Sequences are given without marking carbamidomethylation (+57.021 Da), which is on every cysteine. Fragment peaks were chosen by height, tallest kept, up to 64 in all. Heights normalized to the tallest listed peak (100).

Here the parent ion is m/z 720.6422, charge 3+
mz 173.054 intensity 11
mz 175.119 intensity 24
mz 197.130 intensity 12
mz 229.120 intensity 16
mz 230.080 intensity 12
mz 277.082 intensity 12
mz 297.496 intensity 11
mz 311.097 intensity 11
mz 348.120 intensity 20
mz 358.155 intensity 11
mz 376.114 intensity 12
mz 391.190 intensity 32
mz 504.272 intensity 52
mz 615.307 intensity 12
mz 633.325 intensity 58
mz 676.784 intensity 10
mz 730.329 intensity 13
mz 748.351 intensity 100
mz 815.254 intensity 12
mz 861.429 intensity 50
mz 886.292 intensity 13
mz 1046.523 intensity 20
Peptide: MDEYM(ox)EALDGQLDEISER
Chance of being right: 0.75
Could also be: M(ox)DEYMEALDGQLDEISER, 0.25
Protein: Non-heme iron-containing ferritin (SPD_1402, A0A0H2ZMB7)
Taxon: Streptococcus pneumoniae
Precursor neutral mass: 2158.905 Da
Annotation, assuming the first: 173.05 [int DG], 175.12 [y(1)], 229.12 [int LD], 348.12 [a(3)], 376.11 [b(3)], 391.19 [y(3)], 504.27 [y(4)], 615.31 [y(5)-H2O], 633.33 [y(5)], 730.33 [y(6)-H2O], 748.35 [y(6)], 815.25 [b(6)], 861.43 [y(7)], 886.29 [b(7)], 1046.52 [y(9)]

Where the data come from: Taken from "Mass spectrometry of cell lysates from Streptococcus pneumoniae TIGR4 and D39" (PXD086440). The study covers Streptococcus pneumoniae TIGR4 and Streptococcus pneumoniae D39. Enzyme used for proteolysis: trypsin. The experiment used Q Exactive HF as its mass spectrometer.